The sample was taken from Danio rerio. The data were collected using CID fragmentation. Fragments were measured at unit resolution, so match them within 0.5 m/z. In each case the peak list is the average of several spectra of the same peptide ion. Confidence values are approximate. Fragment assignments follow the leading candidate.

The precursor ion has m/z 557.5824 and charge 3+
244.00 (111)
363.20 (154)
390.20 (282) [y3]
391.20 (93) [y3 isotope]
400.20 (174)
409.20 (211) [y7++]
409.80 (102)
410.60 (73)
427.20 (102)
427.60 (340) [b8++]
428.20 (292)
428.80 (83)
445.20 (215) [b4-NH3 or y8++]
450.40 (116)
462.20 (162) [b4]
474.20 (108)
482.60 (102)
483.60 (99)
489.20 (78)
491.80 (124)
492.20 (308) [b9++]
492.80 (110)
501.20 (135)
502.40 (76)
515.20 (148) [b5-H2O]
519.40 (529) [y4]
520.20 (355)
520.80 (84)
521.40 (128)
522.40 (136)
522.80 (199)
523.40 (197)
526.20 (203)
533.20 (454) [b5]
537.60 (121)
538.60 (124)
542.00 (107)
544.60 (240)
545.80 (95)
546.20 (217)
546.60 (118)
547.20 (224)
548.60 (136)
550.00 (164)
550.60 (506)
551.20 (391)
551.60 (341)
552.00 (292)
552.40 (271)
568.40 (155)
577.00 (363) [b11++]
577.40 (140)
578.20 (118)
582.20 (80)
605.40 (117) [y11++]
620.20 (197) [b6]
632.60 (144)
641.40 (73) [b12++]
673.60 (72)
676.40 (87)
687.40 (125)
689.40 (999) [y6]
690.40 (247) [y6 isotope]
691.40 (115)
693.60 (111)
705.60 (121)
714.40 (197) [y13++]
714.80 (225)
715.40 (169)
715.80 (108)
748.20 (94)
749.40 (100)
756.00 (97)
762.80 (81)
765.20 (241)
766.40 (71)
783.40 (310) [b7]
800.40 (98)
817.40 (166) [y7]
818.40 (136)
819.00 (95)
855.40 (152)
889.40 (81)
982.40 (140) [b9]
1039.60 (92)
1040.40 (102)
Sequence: DQSMASYAQGIENEK
ID confidence: 99%
Mods: none
Chemical formula: C68H107N19O28S
Monoisotopic mass: 1669.7254 Da
Share of listed intensity explained: 36%
Bonds covered: 9 of 14